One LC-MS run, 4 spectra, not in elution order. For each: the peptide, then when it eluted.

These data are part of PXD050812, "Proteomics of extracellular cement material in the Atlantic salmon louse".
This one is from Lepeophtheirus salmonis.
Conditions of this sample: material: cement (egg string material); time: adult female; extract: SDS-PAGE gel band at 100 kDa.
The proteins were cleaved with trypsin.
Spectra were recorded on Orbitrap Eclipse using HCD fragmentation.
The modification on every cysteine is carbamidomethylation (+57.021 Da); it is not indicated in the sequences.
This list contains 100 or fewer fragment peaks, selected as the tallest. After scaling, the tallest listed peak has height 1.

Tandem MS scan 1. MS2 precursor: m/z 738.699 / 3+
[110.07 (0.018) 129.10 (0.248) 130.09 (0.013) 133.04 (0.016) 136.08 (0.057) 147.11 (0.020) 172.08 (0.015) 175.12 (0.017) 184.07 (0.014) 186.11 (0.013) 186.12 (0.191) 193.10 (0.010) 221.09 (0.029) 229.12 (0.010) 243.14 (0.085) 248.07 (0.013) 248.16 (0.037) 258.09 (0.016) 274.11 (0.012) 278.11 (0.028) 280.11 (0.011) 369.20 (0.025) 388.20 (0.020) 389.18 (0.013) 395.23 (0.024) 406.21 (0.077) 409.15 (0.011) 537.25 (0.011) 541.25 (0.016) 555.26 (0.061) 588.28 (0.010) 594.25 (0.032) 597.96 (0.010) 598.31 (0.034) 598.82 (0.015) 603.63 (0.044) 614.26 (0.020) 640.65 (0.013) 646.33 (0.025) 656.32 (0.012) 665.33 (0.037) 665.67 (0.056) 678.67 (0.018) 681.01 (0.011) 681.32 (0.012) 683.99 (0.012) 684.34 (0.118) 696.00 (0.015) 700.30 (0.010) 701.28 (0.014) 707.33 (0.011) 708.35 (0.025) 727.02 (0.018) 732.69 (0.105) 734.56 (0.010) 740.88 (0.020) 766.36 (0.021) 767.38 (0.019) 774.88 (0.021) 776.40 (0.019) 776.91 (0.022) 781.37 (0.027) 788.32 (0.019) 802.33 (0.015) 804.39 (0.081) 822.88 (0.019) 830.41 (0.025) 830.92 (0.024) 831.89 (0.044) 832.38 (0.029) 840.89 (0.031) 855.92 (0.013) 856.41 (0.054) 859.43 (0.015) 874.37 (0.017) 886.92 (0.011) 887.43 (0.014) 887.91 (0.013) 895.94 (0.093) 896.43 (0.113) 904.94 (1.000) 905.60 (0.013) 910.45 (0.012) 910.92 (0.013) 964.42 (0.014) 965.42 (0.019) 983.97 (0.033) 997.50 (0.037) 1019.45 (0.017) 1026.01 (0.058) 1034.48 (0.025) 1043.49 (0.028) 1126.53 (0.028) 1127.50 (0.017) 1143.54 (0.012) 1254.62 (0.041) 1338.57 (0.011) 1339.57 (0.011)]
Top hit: YGGKPCAGLDRENLKCFTK
Assignment confidence: 99%
Labelled peaks: {"904.94": "y15++", "129.10": "y1-H2O", "186.12": "int GK", "684.34": "y18+++", "896.43": "y15-NH3++", "732.69": "precursor-H2O+++", "895.94": "y15-H2O++", "243.14": "int GGK", "406.21": "b4", "555.26": "y4", "1026.01": "y18++", "136.08": "imm(Y)", "856.41": "y14++", "248.16": "y2", "665.33": "y5-H2O", "997.50": "y17++", "598.31": "y9++", "983.97": "b17++", "221.09": "b2", "278.11": "b3", "646.33": "y16+++", "1034.48": "b18++", "830.41": "b15++", "395.23": "y3", "776.91": "y13++ iso1", "766.36": "b14++", "388.20": "b4-H2O", "147.11": "y1", "740.88": "y12++", "614.26": "int PCAGLD", "776.40": "y13++", "1019.45": "b10", "258.09": "int PC", "133.04": "imm(C(cam))", "389.18": "b4-NH3", "130.09": "y1-NH3", "409.15": "int CFT", "537.25": "y4-H2O", "229.12": "int LD", "588.28": "b11++", "193.10": "a2"}
Retention time: 27.2 min

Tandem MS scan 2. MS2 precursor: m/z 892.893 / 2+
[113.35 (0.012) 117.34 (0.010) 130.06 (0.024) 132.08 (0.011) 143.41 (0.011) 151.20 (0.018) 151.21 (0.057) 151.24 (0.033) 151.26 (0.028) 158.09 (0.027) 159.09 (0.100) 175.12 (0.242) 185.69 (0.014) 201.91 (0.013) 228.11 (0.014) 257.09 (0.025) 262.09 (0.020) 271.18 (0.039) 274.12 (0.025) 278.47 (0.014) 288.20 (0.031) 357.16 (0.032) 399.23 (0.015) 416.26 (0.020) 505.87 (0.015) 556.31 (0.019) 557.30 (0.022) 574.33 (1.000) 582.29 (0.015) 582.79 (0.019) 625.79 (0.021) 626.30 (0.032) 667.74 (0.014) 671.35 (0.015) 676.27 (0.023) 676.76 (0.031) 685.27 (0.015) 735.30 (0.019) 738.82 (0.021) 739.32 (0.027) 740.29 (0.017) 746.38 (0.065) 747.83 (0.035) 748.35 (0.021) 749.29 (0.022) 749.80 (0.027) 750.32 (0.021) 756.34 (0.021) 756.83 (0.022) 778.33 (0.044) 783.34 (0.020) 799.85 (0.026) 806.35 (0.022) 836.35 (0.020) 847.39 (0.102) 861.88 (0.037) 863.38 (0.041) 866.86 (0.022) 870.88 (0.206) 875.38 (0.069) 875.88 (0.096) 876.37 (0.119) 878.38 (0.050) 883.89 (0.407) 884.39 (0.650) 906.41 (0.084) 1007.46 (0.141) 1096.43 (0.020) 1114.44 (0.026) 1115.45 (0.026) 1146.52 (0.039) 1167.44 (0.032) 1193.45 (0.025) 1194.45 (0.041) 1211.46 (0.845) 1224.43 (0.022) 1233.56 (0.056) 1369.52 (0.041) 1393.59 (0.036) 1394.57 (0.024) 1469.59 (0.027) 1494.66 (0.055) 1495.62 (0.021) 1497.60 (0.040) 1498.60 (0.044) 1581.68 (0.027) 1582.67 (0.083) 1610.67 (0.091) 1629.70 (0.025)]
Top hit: WSTCSRTCGDGTQIR
Assignment confidence: 99%
Labelled peaks: {"574.33": "y5", "1211.46": "b10", "884.39": "precursor-NH3++", "883.89": "precursor-H2O++", "175.12": "y1", "1007.46": "y9", "159.09": "imm(W)", "1610.67": "b14", "906.41": "y8", "1582.67": "a14", "746.38": "y7", "1233.56": "y11-NH3", "1494.66": "y13-NH3", "778.33": "b6", "1498.60": "b13 iso1", "1369.52": "b12", "1497.60": "b13", "271.18": "y2-NH3", "1146.52": "y10-NH3", "1393.59": "y12-NH3", "747.83": "y13-NH3++", "357.16": "b3-H2O", "288.20": "y2", "676.76": "b12-NH3++", "1581.68": "y14-NH3", "158.09": "y1-NH3", "1469.59": "a13", "799.85": "y14++", "274.12": "b2", "1193.45": "b10-H2O", "676.27": "b12-H2O++", "749.29": "b13++", "557.30": "y5-NH3", "756.34": "y13++", "625.79": "y11++", "416.26": "y3", "1096.43": "b9", "262.09": "int TC", "556.31": "y5-H2O", "582.79": "y10++ iso1", "740.29": "b13-H2O++", "671.35": "y6-H2O", "399.23": "y3-NH3", "582.29": "y10++", "685.27": "b12++"}
Retention time: 22.1 min

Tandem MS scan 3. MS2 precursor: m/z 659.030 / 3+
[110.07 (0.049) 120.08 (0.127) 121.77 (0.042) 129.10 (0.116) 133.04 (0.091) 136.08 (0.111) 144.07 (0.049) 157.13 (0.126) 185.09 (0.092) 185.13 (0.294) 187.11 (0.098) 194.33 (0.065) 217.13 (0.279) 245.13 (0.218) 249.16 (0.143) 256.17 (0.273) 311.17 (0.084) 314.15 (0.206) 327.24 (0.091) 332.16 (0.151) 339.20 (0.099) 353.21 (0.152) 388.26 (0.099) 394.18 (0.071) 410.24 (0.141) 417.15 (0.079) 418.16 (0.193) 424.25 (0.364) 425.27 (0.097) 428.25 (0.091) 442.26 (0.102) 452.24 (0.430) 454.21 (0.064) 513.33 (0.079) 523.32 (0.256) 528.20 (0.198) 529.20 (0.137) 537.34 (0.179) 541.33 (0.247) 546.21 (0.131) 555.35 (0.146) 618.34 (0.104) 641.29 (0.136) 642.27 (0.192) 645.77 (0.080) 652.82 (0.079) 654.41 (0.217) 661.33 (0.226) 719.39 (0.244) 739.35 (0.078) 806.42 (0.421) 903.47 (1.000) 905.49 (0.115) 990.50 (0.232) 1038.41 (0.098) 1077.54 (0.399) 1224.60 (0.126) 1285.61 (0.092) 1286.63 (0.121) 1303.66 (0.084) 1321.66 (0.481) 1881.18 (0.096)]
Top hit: IAAVSVLPFSSPSTTELQK
Assignment confidence: 99%
Labelled peaks: {"903.47": "y8", "1321.66": "y12", "452.24": "y8++", "806.42": "y7", "1077.54": "y10", "424.25": "b5-H2O", "185.13": "b2", "217.13": "int PF-CO", "256.17": "b3", "523.32": "b6-H2O", "541.33": "b6", "719.39": "y6", "990.50": "y9", "661.33": "y12++", "245.13": "int PF", "654.41": "b7", "314.15": "int PFS-H2O", "332.16": "int PFS", "120.08": "imm(F)", "1224.60": "y11", "157.13": "a2", "129.10": "y1-H2O", "618.34": "y5", "442.26": "b5", "388.26": "y3", "187.11": "int VS", "185.09": "int SP", "652.82": "y12-NH3++"}
Retention time: 74.5 min

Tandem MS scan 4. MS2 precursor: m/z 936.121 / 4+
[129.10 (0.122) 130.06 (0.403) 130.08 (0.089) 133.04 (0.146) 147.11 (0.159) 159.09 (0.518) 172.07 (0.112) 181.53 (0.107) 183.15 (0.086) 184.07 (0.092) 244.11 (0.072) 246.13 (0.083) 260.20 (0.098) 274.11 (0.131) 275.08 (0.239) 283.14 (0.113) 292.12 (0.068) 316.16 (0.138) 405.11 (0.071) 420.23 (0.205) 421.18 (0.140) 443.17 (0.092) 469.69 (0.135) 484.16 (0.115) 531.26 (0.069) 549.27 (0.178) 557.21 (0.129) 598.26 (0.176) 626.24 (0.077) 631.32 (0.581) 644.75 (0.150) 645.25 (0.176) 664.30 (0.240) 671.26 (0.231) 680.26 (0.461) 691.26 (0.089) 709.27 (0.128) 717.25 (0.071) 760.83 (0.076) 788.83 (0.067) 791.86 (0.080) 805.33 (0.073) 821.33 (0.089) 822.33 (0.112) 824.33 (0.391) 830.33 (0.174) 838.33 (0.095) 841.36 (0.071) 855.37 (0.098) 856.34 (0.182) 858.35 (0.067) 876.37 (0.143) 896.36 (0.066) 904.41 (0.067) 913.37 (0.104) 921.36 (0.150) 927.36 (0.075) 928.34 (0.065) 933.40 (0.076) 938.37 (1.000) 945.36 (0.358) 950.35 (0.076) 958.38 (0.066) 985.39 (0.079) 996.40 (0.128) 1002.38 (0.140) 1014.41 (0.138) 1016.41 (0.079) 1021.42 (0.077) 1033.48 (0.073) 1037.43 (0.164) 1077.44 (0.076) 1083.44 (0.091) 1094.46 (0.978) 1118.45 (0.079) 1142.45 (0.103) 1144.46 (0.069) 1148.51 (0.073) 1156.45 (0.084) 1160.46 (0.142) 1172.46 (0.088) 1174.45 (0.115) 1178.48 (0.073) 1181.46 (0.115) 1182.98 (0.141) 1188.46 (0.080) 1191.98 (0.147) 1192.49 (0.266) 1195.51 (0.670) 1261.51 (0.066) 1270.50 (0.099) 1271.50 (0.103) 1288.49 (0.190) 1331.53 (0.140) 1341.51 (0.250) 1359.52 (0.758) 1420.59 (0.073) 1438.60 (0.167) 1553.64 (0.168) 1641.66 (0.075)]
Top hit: EGCHPQFGTCNAPGQCNCIDGWTGVNCDECIK
Assignment confidence: 99%
Labelled peaks: {"938.37": "y7", "1094.46": "y9", "1359.52": "b12", "1195.51": "y10", "159.09": "imm(W)", "680.26": "b12++", "824.33": "y6", "1192.49": "y20++ iso1", "1341.51": "b12-H2O", "664.30": "y5", "275.08": "int CN", "671.26": "b12-H2O++", "420.23": "y3", "1288.49": "b11", "856.34": "b7", "549.27": "y4", "598.26": "y10++", "645.25": "b11++ iso1", "1553.64": "y13", "1438.60": "y12", "1037.43": "y8", "147.11": "y1", "921.36": "y7-NH3", "644.75": "b11++", "1191.98": "y20++", "133.04": "imm(C(cam))", "1182.98": "y20-H2O++", "1331.53": "a12", "1014.41": "b9", "469.69": "y7++", "557.21": "int PGQCN", "709.27": "b6", "996.40": "b9-H2O", "129.10": "y1-H2O", "1174.45": "b10", "484.16": "b4", "283.14": "int NAP", "913.37": "b8", "260.20": "y2", "838.33": "b7-H2O", "443.17": "int CNAP", "691.26": "b6-H2O", "821.33": "b15++", "130.08": "y1-NH3", "1077.44": "y9-NH3", "1641.66": "b15", "1178.48": "y10-NH3", "1420.59": "y12-H2O", "244.11": "int GW", "717.25": "int PGQCNC", "405.11": "int CDE", "531.26": "y4-H2O", "958.38": "b17++"}
Retention time: 58.1 min